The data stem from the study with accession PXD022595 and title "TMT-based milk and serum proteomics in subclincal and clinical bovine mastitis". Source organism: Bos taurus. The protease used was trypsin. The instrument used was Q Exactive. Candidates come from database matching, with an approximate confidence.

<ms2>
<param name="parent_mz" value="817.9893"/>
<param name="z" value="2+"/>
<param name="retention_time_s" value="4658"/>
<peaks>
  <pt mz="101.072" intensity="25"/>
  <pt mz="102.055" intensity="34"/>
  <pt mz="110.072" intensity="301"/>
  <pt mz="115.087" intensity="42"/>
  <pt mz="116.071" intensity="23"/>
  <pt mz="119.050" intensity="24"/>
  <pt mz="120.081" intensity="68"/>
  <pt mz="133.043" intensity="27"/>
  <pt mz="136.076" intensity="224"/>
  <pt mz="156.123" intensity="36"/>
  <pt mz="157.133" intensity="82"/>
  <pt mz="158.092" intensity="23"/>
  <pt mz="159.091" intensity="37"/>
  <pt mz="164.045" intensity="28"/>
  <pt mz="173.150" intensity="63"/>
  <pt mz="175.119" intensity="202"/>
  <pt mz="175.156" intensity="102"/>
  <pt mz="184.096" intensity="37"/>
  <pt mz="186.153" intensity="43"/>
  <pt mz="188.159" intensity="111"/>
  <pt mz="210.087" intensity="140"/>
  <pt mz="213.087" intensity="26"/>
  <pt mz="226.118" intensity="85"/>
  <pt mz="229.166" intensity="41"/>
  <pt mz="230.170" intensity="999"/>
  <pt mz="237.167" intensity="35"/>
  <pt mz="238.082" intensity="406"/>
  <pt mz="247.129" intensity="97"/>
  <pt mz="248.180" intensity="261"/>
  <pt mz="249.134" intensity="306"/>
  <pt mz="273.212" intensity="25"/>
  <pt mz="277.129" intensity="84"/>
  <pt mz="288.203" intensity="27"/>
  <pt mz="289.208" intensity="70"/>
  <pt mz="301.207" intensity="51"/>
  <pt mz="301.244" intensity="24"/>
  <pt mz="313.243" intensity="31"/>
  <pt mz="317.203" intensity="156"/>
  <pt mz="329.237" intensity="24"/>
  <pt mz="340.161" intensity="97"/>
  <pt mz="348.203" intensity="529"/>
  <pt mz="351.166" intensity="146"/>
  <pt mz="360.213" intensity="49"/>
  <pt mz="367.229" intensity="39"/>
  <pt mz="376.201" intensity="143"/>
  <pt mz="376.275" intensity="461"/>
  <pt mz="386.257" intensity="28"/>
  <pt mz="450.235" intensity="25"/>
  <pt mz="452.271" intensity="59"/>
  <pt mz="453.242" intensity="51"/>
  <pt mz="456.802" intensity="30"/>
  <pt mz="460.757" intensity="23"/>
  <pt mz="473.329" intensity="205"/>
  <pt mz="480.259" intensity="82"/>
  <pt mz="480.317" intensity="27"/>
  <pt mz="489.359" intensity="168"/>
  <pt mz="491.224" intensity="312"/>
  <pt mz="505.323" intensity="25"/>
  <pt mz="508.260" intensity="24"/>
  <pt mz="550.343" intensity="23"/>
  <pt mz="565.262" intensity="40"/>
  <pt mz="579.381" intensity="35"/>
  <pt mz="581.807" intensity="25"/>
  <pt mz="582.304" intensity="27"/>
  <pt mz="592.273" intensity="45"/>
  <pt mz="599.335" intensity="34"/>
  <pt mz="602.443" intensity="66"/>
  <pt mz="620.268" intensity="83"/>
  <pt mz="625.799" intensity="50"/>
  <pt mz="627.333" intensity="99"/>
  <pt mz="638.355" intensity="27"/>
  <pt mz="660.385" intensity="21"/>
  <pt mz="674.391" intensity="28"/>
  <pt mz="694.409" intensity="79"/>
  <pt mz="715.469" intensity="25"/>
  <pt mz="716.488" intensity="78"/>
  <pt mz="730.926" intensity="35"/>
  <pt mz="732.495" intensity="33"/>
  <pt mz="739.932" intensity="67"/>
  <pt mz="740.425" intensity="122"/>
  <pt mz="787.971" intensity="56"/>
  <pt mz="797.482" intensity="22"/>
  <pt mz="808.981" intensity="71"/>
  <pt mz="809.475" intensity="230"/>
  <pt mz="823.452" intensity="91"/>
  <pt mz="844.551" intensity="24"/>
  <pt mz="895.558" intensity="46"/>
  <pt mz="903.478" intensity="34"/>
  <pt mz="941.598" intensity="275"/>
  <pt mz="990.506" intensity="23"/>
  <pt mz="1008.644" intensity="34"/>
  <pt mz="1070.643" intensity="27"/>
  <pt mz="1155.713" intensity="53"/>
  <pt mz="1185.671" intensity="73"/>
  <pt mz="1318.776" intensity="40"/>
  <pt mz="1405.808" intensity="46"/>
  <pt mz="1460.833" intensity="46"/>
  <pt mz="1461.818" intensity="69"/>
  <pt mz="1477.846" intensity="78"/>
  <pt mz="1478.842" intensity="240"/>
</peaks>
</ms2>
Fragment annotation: {"175.12": "y1 +R", "288.20": "y2 +L", "732.50": "y4 +SK(tmt)", "895.56": "y5 +Y", "1008.64": "y6 +L", "1155.71": "y7 +F", "1318.78": "y8 +Y", "317.20": "b1 +(tmt)-S", "480.26": "b2 +Y", "627.33": "b3 +F", "740.43": "b4 +L", "903.48": "b5 +Y", "990.51": "b6 +S", "674.39": "b7++ +K(tmt)", "1460.83": "b8 +L", "730.93": "b8++", "158.09": "y1-NH3", "715.47": "y4-NH3", "289.21": "a1", "452.27": "a2", "599.34": "a3", "808.98": "precursor-H2O++", "809.48": "precursor-NH3++", "120.08": "immonium F", "136.08": "immonium Y", "230.17": "tag ion"}
Matches:
* (tmt)-SYFLYSK(tmt)LR | confident
Mods: a TMT 6/10/11-plex tag on the N-terminus and a TMT 6/10/11-plex tag on K7 | Precursor mass error: +2.6 ppm | Explained intensity: 30% | Cleavages seen: 8 of 8 | Precursor neutral mass: 1633.964 Da